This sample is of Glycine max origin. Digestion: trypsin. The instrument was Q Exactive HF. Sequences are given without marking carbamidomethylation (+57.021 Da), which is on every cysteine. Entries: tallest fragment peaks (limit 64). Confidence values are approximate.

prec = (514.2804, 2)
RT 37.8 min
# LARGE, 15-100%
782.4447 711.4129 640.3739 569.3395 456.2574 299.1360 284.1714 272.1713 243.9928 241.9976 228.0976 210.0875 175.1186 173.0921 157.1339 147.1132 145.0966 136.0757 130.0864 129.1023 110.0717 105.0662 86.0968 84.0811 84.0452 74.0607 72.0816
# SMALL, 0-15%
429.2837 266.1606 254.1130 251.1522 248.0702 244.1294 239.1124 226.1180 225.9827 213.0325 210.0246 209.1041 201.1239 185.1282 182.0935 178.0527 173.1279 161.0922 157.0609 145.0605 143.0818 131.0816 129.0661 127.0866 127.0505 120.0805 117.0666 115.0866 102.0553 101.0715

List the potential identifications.
GSTAAAITAHK, 99%

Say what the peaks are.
{"T immonium": 74.0607, "K-17 immonium": 84.0811, "L/I immonium": 86.0968, "H immonium": 110.0717, "a2": 117.0666, "b2-18": 127.0505, "y1-18": 129.1023, "y1-17": 130.0864, "b2": 145.0605, "y1": 147.1132, "internal TAA-18": 226.1180, "b3-18": 228.0976, "internal TAA": 244.1294, "y2-18": 266.1606, "y2": 284.1714, "b4-18": 299.1360, "y4": 456.2574, "y5": 569.3395, "y6": 640.3739, "y7": 711.4129, "y8": 782.4447}